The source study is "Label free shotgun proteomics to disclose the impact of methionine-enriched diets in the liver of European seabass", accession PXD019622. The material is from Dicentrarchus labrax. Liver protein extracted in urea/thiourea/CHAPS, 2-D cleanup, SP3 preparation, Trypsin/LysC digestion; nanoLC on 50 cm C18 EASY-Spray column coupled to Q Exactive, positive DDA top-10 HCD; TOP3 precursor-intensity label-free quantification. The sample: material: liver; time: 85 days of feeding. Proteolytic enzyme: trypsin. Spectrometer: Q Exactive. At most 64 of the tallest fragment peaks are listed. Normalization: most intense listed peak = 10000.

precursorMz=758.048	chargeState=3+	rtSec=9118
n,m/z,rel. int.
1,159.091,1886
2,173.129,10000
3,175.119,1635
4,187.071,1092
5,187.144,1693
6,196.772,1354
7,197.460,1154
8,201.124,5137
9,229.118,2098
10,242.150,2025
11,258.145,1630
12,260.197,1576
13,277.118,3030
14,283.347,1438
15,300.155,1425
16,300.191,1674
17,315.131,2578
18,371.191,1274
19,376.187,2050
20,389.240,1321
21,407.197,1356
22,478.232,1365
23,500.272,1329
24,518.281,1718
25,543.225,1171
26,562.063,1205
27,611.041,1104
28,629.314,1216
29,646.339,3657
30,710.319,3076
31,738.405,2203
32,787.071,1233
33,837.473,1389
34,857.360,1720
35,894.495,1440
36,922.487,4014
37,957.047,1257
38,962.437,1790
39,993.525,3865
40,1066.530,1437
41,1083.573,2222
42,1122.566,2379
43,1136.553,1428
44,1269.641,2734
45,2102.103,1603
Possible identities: {"SIVEFIDAQFEAYLQEELK": 0.99}
Formula: C105H158N22O34 | Theoretical neutral mass: 2271.1311 Da | Bond coverage: 10 of 18 | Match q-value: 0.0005 | Protein match: Septin (septin6, A0A8C4H130) | Location: 149-167 | Taxon: Dicentrarchus labrax
Fragment annotation:
y2: 260.197
y3: 389.240
y4: 518.281
y5: 646.339
y7: 922.487
y8: 993.525
y9: 1122.566
y10: 1269.641
b2: 201.124
b3: 300.191
y4-H2O: 500.272
y5-NH3: 629.314
a2: 173.129
internal DA: 187.071
internal VE: 229.118
internal LQ: 242.150
internal EF: 277.118
internal IDA: 300.155
internal DAQ: 315.131
internal LQE: 371.191
internal VEF: 376.187